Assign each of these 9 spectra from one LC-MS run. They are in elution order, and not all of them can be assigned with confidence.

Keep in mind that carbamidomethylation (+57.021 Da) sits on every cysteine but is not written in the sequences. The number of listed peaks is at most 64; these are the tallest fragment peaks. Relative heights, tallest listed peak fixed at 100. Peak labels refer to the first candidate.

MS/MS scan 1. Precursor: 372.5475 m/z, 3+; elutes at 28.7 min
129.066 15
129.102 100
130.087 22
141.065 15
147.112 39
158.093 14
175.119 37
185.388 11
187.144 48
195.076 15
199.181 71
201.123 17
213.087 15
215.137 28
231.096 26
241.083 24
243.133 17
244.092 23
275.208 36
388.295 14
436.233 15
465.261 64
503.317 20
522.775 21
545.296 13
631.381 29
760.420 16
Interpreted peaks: none made
Proposed peptides: unidentified
Precursor neutral mass: 1114.621 Da

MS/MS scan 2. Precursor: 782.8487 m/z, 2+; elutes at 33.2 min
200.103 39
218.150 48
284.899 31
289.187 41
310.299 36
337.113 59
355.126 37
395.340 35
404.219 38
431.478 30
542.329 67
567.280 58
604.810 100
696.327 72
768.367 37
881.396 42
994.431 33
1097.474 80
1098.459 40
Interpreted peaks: none made
Proposed peptides: none found
Precursor neutral mass: 1563.683 Da

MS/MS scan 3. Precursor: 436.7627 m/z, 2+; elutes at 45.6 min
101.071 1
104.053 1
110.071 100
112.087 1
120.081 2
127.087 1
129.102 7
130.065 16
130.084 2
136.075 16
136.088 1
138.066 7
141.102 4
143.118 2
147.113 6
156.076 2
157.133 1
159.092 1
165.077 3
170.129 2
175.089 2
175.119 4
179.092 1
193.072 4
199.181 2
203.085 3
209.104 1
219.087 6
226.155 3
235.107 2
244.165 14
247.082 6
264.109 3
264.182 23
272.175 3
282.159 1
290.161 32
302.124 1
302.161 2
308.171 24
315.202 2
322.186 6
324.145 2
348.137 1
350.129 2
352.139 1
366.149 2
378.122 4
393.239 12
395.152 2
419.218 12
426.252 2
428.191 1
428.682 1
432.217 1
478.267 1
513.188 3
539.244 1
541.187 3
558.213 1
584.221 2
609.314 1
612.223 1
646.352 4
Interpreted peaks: y6 646.352 | y1 175.119 | a2 199.181 | imm. R-NH3 112.087 | y4 432.217
Proposed peptides:
- ILTIEAGR (doubtful)
Precursor neutral mass: 871.511 Da

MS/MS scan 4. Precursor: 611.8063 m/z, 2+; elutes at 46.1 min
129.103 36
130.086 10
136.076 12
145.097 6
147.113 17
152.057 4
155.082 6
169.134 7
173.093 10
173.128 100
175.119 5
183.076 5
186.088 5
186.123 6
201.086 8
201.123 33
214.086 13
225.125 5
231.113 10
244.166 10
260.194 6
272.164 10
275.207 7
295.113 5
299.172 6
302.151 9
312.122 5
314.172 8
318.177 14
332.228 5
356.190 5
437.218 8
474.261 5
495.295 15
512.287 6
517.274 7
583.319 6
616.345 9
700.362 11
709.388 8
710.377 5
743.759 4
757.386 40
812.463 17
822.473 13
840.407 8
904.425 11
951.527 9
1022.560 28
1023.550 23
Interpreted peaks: y1-H2O 129.103 | y1 147.113 | y1-NH3 130.086 | y5 583.319 | y4 512.287 | y2 260.194 | a2 155.082 | b2 183.076 | b3 312.122
Proposed peptides:
- (-17.03)-QAESQLAHDIK (fairly confident)
Monoisotopic mass: 1221.5990 Da
Error: -0.8 ppm
Precursor neutral mass: 1221.598 Da
Order not fixed by the main ion series: Q1-A2, S4-L6, H8-D9
Looks chimeric with: ATFM(+15.99)GPEGVGNK (2+), giving b2 173.093 | y3 318.177 | y7 700.362 | y8 757.386 | y9 904.425

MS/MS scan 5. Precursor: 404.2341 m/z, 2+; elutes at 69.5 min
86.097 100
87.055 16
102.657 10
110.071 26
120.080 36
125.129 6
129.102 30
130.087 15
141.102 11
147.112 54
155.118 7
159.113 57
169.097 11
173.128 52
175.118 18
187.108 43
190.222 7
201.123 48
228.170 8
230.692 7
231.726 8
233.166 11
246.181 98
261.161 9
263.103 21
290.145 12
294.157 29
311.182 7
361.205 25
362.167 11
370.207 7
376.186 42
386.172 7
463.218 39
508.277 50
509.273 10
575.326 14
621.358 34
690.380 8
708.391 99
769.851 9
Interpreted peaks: imm. L/I 86.097 | y2 246.181 | a2 159.113 | y1 147.112 | y4 508.277 | b2 187.108 | internal IDF 376.186 | imm. F 120.080 | y5 621.358 | y1-H2O 129.102 | internal DF 263.103 | y1-NH3 130.087 | b2-H2O 169.097 | y2-H2O 228.170 | y5^2 311.182
Proposed peptides:
- SVIDFVK (tentative)
Precursor neutral mass: 806.454 Da

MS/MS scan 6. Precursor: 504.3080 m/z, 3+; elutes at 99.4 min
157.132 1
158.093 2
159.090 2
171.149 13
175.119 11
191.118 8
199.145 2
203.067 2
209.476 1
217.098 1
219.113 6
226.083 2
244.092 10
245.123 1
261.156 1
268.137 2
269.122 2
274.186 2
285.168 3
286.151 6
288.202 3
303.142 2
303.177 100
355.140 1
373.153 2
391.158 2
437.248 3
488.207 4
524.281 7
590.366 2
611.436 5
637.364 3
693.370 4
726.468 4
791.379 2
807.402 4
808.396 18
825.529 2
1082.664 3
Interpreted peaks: none made
Proposed peptides: no peptide assigned
Precursor neutral mass: 1509.902 Da

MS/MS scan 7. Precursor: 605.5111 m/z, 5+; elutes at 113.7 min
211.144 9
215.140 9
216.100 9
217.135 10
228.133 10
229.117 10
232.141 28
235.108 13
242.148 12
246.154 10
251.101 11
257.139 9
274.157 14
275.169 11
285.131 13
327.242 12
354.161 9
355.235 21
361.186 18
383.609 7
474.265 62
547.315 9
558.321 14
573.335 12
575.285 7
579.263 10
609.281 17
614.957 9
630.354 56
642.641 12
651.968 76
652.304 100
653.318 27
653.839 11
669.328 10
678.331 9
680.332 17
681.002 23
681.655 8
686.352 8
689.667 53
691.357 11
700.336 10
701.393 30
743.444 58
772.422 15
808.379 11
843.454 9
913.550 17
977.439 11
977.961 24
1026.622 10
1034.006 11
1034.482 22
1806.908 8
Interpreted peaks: none made
Proposed peptides: unknown
Precursor neutral mass: 3022.519 Da

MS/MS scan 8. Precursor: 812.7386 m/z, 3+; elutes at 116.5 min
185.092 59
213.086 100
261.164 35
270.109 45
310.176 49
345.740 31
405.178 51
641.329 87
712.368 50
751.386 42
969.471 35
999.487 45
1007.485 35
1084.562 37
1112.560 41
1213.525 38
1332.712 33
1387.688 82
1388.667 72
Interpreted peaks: none made
Proposed peptides: not identified
Precursor neutral mass: 2435.194 Da

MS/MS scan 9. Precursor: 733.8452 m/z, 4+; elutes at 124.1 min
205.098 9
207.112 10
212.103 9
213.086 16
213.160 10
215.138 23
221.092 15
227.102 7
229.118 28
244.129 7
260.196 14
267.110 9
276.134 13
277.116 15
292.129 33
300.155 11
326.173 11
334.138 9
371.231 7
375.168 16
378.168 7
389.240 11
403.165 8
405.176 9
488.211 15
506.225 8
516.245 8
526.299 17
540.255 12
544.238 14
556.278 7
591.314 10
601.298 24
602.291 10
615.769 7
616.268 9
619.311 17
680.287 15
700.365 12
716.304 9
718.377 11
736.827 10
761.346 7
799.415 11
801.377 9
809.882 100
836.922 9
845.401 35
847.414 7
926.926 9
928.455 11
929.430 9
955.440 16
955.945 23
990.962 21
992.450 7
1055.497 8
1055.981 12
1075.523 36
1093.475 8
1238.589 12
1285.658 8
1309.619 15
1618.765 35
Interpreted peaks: none made
Proposed peptides: not identified
Precursor neutral mass: 2931.352 Da

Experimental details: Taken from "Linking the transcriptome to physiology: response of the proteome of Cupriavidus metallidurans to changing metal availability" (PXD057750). The sample under study is from Cupriavidus metallidurans CH34. Conditions of this sample: medium: Tris-buffered mineral salt medium with sodium gluconate. The protease here was trypsin. Instrument: Orbitrap Exploris 480, HCD.